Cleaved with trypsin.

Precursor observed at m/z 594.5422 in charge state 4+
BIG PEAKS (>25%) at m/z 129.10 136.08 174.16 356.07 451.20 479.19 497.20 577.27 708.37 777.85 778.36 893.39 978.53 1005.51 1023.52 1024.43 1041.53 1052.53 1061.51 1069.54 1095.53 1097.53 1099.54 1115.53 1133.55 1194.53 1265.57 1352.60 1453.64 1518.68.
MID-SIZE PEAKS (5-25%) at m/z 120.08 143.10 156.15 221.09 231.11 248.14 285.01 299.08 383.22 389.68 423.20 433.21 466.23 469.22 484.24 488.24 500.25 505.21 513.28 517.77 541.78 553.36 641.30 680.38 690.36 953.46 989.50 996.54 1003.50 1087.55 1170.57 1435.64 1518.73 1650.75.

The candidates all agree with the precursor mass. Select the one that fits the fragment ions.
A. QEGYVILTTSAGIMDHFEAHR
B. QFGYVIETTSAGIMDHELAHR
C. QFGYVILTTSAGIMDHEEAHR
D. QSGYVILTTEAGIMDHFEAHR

QFGYVILTTSAGIMDHEEAHR, option C.

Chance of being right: 99%
Peak identities:
120.08  Imm-F
136.08  Imm-Y
248.14  a2
383.22  y3
389.68  y6^2
479.19  b4-NH3
577.27  b5-H2O
641.30  y5
680.38  a6
690.36  b6-H2O
708.37  b6
777.85  y14^2
778.36  y6
893.39  y7
1024.43  y8
1115.53  y20-NH3^2
1194.53  y10
1265.57  y11
1352.60  y12
1435.64  y13-H2O
1453.64  y13
1650.75  y15-NH3